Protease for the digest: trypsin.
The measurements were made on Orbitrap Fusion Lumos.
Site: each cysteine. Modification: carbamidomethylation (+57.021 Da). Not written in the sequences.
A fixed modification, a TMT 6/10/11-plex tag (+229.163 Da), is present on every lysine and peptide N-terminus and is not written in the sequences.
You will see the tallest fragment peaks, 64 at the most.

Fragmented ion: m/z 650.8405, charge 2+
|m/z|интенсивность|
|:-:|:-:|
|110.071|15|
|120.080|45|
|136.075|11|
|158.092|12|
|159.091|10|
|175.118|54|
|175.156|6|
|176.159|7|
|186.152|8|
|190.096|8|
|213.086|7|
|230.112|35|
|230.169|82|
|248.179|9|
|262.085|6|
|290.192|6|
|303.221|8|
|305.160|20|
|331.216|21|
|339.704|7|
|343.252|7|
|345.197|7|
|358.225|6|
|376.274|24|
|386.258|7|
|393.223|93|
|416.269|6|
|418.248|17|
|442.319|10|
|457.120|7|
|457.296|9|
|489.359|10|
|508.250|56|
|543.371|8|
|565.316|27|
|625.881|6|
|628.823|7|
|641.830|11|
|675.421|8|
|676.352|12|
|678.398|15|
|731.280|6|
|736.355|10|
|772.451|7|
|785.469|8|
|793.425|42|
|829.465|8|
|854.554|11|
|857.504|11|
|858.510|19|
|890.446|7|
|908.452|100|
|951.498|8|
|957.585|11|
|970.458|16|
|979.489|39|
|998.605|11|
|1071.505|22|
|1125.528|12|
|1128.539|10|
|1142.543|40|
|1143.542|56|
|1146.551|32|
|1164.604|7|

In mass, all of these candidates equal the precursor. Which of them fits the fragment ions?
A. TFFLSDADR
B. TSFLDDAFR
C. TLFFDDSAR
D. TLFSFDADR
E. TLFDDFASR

B, TSFLDDAFR. In terms of matched b and y ions, the counts are 3 for A, 12 for B, 3 for C, 4 for D and 3 for E.

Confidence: 99%
Peak assignments:
120.080 → immonium F
158.092 → y1-NH3
175.118 → y1
230.169 → cleaved tag
303.221 → a1
305.160 → y2-NH3
331.216 → b1
393.223 → y3
418.248 → b2
508.250 → y4
565.316 → b3
641.830 → precursor-H2O++
678.398 → b4
736.355 → y6
793.425 → b5
890.446 → b6-H2O
908.452 → b6
951.498 → a7
970.458 → y8
979.489 → b7